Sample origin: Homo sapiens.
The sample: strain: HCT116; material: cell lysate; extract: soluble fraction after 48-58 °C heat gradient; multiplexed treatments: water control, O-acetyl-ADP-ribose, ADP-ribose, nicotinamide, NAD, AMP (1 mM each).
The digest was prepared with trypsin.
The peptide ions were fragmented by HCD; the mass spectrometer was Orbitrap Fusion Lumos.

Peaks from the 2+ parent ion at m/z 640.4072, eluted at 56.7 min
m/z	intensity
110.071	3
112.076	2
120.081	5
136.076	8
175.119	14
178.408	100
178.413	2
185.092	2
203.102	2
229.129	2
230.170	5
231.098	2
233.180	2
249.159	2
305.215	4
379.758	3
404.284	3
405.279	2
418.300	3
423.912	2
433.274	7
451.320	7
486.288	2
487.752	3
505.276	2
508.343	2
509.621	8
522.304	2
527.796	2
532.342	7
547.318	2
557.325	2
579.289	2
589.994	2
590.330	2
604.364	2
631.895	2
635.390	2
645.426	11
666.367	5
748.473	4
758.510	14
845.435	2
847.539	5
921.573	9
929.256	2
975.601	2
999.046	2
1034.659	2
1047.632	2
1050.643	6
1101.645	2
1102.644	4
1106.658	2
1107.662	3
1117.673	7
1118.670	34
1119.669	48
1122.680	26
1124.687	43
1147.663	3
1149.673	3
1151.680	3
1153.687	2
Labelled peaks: y1 (175.12), b4 (758.51), b3 (645.43), b5 (921.57), imm(Y) (136.08), b1 (433.27), b2 (532.34), y7 (847.54), y6 (748.47), whole tag (305.22), y4 (522.30), y2-NH3 (229.13), b6 (1034.66), y5 (635.39), y4-NH3 (505.28), a1 (405.28), precursor-NH3 2+ (631.90)
Peptide: (+304.21)-QVLIYLAR
Est. probability: 0.99
Modifications: a TMTpro tag on the N-terminus
Molecular formula: C54[13C]7H103N13[15N]2O14
Calculated mass: 1278.7984 Da
Precursor error: +1.1 ppm
Explained intensity: 20%
Cleavages seen: 7 of 7
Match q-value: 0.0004
Protein match: Carboxypeptidase D (CPD, O75976)
Protein positions: 147-154
Protein's organism: Homo sapiens
Measured neutral mass: 1278.800 Da